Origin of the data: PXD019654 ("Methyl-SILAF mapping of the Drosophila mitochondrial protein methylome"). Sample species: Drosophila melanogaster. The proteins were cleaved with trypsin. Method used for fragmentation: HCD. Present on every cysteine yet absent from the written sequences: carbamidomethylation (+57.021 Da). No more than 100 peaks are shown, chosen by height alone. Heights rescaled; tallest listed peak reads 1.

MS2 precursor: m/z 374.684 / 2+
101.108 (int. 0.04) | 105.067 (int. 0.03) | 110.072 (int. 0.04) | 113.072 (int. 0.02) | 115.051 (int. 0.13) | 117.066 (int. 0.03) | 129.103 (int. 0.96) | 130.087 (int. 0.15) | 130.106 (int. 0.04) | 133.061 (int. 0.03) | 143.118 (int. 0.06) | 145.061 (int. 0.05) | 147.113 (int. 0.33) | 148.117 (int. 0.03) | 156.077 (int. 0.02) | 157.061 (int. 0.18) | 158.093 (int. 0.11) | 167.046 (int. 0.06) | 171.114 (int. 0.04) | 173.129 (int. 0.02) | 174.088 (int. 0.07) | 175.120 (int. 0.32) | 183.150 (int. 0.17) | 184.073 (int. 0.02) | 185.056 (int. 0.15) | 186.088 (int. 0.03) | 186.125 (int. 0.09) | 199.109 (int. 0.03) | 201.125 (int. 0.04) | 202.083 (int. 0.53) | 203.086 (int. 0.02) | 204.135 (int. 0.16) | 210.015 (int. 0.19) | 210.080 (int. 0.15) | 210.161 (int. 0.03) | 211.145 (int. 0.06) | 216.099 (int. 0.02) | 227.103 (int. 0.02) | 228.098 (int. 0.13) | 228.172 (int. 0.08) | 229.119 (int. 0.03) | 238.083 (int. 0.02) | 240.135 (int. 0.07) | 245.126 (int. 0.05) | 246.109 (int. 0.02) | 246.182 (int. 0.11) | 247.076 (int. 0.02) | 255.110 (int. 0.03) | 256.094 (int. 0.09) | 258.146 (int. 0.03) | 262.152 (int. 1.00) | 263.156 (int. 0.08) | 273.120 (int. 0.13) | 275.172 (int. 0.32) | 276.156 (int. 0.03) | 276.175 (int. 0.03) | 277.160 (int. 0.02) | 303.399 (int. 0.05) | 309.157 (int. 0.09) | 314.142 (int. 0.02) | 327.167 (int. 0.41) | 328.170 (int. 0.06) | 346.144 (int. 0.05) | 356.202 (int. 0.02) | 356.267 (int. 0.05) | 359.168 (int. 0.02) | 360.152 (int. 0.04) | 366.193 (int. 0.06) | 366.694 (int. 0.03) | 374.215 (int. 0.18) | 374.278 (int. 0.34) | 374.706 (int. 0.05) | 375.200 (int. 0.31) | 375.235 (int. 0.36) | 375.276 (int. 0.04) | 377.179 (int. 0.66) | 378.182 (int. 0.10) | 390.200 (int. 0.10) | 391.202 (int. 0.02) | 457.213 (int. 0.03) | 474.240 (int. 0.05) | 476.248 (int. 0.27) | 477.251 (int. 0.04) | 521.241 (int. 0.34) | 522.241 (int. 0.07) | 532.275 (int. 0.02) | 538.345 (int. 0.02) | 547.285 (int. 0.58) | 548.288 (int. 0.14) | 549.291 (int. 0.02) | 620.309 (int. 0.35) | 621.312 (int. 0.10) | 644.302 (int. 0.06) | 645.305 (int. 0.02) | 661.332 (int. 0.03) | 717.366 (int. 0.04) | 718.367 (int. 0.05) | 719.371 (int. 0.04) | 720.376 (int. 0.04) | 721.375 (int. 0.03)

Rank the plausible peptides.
{"SNAVDSR": "99%"}

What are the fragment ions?
262.152 is y2, 377.179 is y3, 547.285 is y5, 202.083 is b2, 175.120 is y1, 476.248 is y4, 185.056 is b2-17, 548.288 is y5 isotope, 273.120 is b3, 158.093 is y1-17, 378.182 is y3 isotope, 256.094 is b3-17, 263.156 is y2 isotope, 174.088 is a2, 644.302 is y6-17, 143.118 is AV-28 internal, 245.126 is a3, 477.251 is y4 isotope, 360.152 is y3-17, 171.114 is AV internal, 661.332 is y6, 255.110 is b3-18, 186.088 is NA internal, 359.168 is y3-18, 203.086 is b2 isotope, 549.291 is y5 2nd isotope, 645.305 is y6-17 isotope, 184.073 is b2-18

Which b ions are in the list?
b2 and b3.

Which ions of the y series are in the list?
y1, y2, y3, y4, y5 and y6.